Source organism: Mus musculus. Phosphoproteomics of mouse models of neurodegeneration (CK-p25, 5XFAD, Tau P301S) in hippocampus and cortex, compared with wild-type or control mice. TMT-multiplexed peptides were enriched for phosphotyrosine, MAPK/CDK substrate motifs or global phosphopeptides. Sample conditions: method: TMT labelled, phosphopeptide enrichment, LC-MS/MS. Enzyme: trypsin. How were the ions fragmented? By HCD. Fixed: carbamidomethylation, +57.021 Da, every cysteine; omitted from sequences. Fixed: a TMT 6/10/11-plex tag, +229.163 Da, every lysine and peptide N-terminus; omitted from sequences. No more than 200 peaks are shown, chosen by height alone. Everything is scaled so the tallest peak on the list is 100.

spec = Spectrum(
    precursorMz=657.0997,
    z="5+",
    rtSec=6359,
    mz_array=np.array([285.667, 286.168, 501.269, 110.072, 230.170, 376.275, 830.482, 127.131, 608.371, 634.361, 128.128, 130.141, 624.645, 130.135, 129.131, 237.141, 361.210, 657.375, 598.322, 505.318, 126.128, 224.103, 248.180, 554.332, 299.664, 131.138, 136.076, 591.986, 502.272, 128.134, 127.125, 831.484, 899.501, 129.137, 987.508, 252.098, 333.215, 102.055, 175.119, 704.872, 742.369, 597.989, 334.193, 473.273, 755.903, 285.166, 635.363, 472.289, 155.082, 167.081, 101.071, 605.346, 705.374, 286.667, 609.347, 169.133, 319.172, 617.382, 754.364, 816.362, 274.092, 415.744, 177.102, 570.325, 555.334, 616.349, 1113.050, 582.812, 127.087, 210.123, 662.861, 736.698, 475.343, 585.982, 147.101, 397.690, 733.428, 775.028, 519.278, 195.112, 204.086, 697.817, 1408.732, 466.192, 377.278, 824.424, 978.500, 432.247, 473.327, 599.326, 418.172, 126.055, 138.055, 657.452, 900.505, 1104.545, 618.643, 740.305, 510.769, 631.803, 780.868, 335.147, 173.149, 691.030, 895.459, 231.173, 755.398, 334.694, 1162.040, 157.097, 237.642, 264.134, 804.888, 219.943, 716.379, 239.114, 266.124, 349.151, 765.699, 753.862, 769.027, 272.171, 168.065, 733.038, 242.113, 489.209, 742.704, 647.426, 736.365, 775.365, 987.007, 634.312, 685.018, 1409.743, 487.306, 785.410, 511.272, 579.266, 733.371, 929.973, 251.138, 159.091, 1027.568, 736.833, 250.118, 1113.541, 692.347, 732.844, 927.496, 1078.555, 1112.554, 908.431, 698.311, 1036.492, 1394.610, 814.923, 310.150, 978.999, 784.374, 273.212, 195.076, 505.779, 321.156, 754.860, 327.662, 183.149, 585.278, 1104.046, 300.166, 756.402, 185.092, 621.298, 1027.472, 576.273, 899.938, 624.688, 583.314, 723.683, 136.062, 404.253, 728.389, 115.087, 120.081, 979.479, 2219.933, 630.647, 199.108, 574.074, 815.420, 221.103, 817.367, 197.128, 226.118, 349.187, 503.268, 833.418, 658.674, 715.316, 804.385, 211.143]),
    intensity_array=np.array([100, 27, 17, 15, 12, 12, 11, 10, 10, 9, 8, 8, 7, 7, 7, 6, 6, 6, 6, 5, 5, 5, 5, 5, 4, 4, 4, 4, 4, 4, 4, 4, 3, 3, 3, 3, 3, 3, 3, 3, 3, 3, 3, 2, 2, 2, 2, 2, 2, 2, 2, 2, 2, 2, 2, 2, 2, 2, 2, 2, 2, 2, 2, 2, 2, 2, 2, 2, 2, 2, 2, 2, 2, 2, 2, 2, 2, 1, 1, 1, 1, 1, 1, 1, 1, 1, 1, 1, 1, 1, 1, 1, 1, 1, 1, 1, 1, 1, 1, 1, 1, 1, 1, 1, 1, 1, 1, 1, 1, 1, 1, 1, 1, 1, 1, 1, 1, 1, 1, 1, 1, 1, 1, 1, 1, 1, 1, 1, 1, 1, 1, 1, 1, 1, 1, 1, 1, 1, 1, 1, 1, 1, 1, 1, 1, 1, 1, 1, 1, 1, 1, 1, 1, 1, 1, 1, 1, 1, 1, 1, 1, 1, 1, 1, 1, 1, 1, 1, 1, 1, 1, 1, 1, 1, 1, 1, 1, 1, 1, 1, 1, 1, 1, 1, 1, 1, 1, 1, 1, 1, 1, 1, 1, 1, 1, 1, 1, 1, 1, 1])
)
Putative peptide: MAS[Phospho]PPPSGPPSAAHT[Phospho]PFHQS[Phospho]PVEEK 50%; MAS[Phospho]PPPS[Phospho]GPPSAAHTPFHQS[Phospho]PVEEK 30%; MAS[Phospho]PPPSGPPS[Phospho]AAHTPFHQS[Phospho]PVEEK 15%
Protein: Microtubule-associated protein 1A (Map1a, Q9QYR6)
Protein positions: 989-1013
Measured neutral mass: 3280.462 Da
Ion assignments for the leading candidate:
* 101.071 = imm(Q)
* 102.055 = imm(E)
* 110.072 = imm(H)
* 120.081 = imm(F)
* 126.128 = reporter
* 127.125 = reporter
* 127.131 = reporter
* 128.128 = reporter
* 128.134 = reporter
* 129.131 = reporter
* 129.137 = reporter
* 130.135 = reporter
* 130.141 = reporter
* 131.138 = reporter
* 224.103 = PSG-H2O internal
* 230.170 = whole tag
* 231.173 = whole tag M+1
* 242.113 = PSG internal
* 333.215 = a1
* 361.210 = b1
* 376.275 = y1
* 377.278 = y1 M+1
* 404.253 = a2
* 415.744 = y5++
* 432.247 = b2
* 487.306 = y2-H2O
* 501.269 = b3-H3PO4
* 502.272 = b3-H3PO4 M+1
* 505.318 = y2
* 582.812 = y8-H3PO4++
* 583.314 = y8-H3PO4++ M+1
* 598.322 = b4-H3PO4
* 599.326 = b4-H3PO4 M+1
* 616.349 = y3-H2O
* 631.803 = y8++
* 634.361 = y3
* 635.363 = y3 M+1
* 704.872 = y10-H3PO4++
* 705.374 = y10-H3PO4++ M+1
* 733.428 = y4
* 753.862 = y10++
* 830.482 = y5
* 831.484 = y5 M+1
* 899.501 = y6-H3PO4
* 900.505 = y6-H3PO4 M+1
* 1027.568 = y7-H3PO4
* 1408.732 = y10-H3PO4
* 1409.743 = y10-H3PO4 M+1